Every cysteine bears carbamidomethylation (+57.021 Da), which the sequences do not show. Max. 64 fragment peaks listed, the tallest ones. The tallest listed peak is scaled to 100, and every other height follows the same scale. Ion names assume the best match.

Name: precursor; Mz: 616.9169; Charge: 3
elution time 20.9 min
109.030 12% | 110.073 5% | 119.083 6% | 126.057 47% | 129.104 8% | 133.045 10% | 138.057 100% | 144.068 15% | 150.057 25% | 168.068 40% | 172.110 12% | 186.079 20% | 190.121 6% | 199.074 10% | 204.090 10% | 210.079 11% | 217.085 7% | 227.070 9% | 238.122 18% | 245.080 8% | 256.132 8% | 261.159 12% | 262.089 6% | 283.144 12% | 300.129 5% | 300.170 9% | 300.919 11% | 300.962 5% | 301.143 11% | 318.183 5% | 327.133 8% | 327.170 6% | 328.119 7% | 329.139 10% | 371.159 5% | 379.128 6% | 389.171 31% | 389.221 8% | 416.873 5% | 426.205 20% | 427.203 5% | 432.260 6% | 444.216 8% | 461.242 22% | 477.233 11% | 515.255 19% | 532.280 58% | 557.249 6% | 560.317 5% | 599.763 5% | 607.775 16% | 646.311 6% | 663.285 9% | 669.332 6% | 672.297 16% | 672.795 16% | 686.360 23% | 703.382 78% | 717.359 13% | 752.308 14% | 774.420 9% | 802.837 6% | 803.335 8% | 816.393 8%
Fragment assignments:
* 389.171 = y4
* 816.393 = y9
* 477.233 = y10 2+
* 557.249 = y11 2+
* 607.775 = y12 2+
* 672.297 = y13 2+
* 752.308 = y14 2+
* 802.837 = y15 2+
* 245.080 = b2
* 371.159 = y4-H2O
* 663.285 = y13-H2O 2+
* 227.070 = b2-H2O
* 328.119 = b3-H2O
* 217.085 = a2
* 110.073 = Imm-H
* 133.045 = Imm-C(cam)
* 672.795 = y13 2+ 13C
* 803.335 = y15 2+ 13C
Rank 1: EDTCETCHGNGAKPGTD [confident, 99%]
PTMs: only the fixed ones; Calculated mass: 1847.7050 Da; Mass error: +12.9 ppm; Explained intensity: 20%; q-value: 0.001; Species: Carnobacterium maltaromaticum; Specificity: one end was not made by the enzyme; Order not fixed by the main ion series: E1-D2, G9-K13, P14-D17

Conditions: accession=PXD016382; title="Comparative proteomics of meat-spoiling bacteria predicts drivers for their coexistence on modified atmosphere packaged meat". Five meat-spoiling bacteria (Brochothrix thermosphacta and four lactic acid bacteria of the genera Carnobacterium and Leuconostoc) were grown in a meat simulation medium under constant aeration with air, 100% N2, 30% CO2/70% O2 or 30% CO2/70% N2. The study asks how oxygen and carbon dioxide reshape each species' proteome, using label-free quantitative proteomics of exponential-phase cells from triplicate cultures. Sample conditions: material: bacterial cells; medium: meat simulation medium; time: exponential growth phase. Proteins were subjected to digestion with trypsin. The spectra come from Q Exactive HF-X, and fragmentation was by HCD.